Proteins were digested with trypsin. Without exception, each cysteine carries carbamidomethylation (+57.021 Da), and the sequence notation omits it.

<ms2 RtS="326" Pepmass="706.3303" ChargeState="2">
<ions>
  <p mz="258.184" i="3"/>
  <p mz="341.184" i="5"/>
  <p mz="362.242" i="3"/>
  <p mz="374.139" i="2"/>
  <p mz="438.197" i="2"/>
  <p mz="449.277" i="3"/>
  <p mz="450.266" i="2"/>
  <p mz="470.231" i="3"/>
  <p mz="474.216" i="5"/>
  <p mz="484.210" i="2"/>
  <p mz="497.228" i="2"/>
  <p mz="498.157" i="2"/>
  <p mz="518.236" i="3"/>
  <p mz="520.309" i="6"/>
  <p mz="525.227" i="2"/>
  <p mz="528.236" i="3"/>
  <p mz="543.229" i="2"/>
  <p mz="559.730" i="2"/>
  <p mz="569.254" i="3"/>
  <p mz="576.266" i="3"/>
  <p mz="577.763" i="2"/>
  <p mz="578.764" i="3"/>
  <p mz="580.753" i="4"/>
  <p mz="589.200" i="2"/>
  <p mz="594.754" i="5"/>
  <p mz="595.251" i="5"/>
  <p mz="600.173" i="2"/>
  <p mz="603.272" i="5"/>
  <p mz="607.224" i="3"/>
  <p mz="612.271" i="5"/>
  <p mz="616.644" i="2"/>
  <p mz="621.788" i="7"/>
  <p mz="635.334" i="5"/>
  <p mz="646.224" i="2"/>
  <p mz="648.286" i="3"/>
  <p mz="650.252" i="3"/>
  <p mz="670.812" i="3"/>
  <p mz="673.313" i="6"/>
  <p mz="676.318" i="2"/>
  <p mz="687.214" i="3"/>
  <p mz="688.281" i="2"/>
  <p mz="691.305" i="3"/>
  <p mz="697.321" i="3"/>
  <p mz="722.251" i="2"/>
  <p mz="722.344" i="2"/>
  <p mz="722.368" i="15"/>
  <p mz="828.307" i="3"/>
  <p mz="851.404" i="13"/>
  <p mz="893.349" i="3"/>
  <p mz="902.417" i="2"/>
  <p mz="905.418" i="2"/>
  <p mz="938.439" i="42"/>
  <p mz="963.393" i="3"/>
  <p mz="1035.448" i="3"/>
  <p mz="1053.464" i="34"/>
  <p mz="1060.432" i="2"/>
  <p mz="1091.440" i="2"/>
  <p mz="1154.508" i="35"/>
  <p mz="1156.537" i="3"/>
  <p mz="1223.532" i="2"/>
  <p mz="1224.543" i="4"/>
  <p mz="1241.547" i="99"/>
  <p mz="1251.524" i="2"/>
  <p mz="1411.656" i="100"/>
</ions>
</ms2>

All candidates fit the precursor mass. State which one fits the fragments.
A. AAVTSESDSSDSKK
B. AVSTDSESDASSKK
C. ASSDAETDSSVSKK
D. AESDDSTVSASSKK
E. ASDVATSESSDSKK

Option B, AVSTDSESDASSKK.

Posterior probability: 99%
Annotation:
362.242 y3
449.277 y4
520.309 y5
635.334 y6
722.368 y7
851.404 y8
938.439 y9
1053.464 y10
1154.508 y11
577.763 y11(2+)
1241.547 y12
670.812 y13(2+)
474.216 b5
963.393 b10
258.184 y2-NH3
1035.448 y10-H2O
518.236 y10-H2O(2+)
569.254 y11-NH3(2+)
1223.532 y12-H2O
1224.543 y12-NH3
612.271 y12-H2O(2+)
341.184 b4-H2O
697.321 precursor-H2O(2+)
1411.656 precursor